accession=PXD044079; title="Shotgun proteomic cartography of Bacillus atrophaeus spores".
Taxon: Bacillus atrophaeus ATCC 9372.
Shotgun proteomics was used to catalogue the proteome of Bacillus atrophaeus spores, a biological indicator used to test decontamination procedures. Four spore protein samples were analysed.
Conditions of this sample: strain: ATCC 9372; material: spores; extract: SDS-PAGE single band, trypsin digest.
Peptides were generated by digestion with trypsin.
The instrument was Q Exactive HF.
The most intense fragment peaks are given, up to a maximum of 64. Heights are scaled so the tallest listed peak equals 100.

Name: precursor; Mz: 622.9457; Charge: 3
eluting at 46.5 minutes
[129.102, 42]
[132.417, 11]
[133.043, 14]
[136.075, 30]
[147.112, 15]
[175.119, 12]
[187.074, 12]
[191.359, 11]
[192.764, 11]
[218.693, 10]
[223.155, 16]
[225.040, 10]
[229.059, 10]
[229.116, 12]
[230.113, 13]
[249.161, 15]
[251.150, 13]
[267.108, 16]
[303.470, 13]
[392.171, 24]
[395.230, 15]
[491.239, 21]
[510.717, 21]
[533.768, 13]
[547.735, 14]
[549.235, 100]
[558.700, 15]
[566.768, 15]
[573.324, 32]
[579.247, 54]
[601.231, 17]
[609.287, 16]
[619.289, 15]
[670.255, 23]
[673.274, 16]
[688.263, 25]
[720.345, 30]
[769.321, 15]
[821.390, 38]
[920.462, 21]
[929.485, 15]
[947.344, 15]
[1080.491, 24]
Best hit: HEYGNSVC(+57.02)VTTQVGC(+57.02)R [99%]
Calculated mass: 1865.8149 Da
Mass error: +0.2 ppm
Explained intensity: 37%
Taxon: Bacillus atrophaeus
Measured neutral mass: 1865.815 Da
Order not shown by the fragments: H1-E2, Y3-N5, G14-C15
What each peak is: C(cam) immonium 133.043 | Y immonium 136.075 | y1 175.119 | b2 267.108 | y3 392.171 | y4 491.239 | b5 601.231 | y5 619.289 | b6-H2O 670.255 | b6 688.263 | y6 720.345 | b7-H2O 769.321 | y7 821.390 | y8 920.462 | y9 1080.491